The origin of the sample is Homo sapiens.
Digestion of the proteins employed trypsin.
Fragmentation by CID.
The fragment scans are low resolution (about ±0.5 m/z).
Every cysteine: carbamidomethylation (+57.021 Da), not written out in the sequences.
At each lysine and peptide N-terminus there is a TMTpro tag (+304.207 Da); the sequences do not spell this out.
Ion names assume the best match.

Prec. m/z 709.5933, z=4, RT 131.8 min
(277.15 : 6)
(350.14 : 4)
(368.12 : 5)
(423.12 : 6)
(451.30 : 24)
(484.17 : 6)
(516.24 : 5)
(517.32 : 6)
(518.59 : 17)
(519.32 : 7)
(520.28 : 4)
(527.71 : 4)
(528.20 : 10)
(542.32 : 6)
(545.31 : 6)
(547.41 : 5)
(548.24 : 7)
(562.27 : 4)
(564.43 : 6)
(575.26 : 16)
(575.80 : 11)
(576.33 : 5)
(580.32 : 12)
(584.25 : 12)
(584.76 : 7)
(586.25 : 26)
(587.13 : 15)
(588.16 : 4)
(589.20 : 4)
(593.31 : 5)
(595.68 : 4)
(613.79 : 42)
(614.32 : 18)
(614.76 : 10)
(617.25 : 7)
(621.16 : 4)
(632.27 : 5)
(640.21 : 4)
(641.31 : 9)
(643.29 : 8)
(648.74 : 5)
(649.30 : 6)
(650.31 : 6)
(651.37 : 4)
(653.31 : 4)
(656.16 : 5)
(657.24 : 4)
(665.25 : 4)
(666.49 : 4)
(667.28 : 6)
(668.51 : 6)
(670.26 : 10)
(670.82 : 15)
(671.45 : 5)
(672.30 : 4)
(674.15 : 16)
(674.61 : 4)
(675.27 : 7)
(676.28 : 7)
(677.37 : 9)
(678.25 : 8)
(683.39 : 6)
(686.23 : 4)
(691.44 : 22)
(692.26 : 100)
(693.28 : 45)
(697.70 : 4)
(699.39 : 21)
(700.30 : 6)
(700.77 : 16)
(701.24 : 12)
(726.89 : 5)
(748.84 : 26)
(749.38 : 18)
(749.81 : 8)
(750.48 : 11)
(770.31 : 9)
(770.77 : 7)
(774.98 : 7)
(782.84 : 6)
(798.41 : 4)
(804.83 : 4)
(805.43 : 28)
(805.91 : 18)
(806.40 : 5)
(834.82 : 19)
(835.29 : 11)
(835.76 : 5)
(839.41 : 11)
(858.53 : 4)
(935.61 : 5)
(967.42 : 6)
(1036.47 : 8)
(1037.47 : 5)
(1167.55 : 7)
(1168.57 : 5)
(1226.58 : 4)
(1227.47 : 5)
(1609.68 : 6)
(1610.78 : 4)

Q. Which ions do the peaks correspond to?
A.
ion	m/z
y3	423.12
y4	586.25
y5	699.39
y6	798.41
y10	1226.58
y10++	613.79
y11++	670.82
y13++	770.31
y14++	834.82
b2	562.27
b3	691.44
b5	967.42
b7	1167.55
b10++	748.84
b11	1609.68
b11++	805.43
b2-NH3	545.31
b6-H2O	1036.47
y5 isotope	700.30
b7 isotope	1168.57
b11 isotope	1610.78

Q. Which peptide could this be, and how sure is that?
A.
  QEEFESIEEALPDTDVLYM(+15.99)TR [near certain, 99%]

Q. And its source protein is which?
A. Multifunctional protein CAD (CAD, P27708), residues 2126 to 2146.

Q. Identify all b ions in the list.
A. b2, b3, b5, b7, b10 and b11.

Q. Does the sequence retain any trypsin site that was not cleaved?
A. No site was missed.